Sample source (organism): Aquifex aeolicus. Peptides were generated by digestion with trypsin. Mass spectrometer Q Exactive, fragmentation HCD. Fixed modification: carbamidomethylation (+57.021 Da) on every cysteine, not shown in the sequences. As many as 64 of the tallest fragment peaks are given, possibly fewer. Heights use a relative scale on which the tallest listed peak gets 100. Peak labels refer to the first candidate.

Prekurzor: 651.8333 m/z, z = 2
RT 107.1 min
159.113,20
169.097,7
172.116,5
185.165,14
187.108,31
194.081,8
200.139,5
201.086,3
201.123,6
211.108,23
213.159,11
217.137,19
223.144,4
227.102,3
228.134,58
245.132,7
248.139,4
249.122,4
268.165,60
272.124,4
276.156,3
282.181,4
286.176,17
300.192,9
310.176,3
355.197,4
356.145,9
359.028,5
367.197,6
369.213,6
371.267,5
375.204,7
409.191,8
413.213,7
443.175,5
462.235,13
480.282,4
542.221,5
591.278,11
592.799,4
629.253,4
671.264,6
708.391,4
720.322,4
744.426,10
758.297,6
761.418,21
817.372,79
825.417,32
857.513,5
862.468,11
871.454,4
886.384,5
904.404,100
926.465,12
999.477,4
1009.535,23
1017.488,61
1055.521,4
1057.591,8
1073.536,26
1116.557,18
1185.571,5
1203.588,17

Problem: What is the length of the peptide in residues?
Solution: Residues: 11.

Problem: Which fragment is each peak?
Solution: 276.156: y2 +EK; 462.235: y3 +W; 591.278: y4 +E; 720.322: y5 +E; 817.372: y6 +P; 409.191: y6++; 904.404: y7 +S; 1017.488: y8 +L; 1116.557: y9 +V; 1203.588: y10 +S; 187.108: b2 +VS; 286.176: b3 +V; 999.477: y8-H2O; 1185.571: y10-H2O; 169.097: b2-H2O; 268.165: b3-H2O; 159.113: a2; 185.165: VL-CO internal; 201.123: LS internal; 213.159: VL internal; 227.102: PE internal; 282.181: SVL-H2O internal; 300.192: SVL internal; 356.145: PEE internal; 443.175: SPEE internal; 542.221: PEEW internal; 671.264: PEEWE internal

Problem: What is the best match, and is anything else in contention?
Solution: VSVLSPEEWEK 99%

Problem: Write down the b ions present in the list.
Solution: b2 and b3.